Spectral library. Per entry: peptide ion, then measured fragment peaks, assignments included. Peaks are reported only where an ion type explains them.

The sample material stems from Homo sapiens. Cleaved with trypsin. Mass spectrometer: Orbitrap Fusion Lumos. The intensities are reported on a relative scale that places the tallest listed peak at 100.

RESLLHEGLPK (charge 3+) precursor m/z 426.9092
129.1017 20 y1-H2O
130.0857 8 y1-NH3
147.1122 15 y1
173.1278 17 internal SL-CO
187.0716 4 internal EG
201.1225 7 internal SL
226.1548 12 y2-H2O
227.1387 4 y2-NH3
244.1649 39 y2
324.1299 4 internal HEG
340.6896 13 y6(2+)
368.7086 23 b6(2+)
373.1812 8 b3
414.2711 6 y4
433.2298 25 b7(2+)
437.2140 13 internal LHEG
452.7351 4 b8-H2O(2+)
458.2719 10 a4
461.7405 100 b8(2+)
486.2673 28 b4
518.2816 20 b9(2+)
525.2993 4 y5-H2O
543.3140 11 y5
571.3564 23 a5
599.3507 59 b5
680.3712 8 y6
736.4049 6 b6
922.4684 3 b8
Match probability: 0.99

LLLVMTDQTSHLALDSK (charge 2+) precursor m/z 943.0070
185.1644 15 internal LV-CO
199.1800 53 a2
213.1592 12 internal LV
216.1332 5 y2-H2O
227.1751 100 b2
231.1157 3 internal VM
234.1444 40 y2
326.2438 10 internal LLV
340.2595 71 b3
344.2015 6 internal LVM
349.1720 21 y3
411.3339 9 a4
439.3285 17 b4
457.2849 6 internal LLVM
462.2563 13 y4
533.2948 20 y5
646.3787 11 y6
658.3279 6 y12(2+)
714.8459 4 y13-H2O(2+)
723.8491 11 y13(2+)
773.3802 10 y14(2+)
783.4266 9 y7
821.4184 3 y15-NH3(2+)
829.9274 9 y15(2+)
830.4274 12 y15(2+) iso1
870.4678 16 y8
971.5183 17 y9
1082.5392 19 y10-NH3
1099.5708 17 y10
1214.5931 30 y11
1239.6411 6 b11
1297.6410 7 y12-H2O
1315.6500 49 y12
1352.7123 6 b12
1353.7151 7 b12 iso1
1423.7604 5 b13
1428.6859 10 y13-H2O
1446.6936 65 y13
1536.8523 4 b14
1545.7579 24 y14
1651.8724 9 b15
1658.8359 9 y15
Match probability: 0.99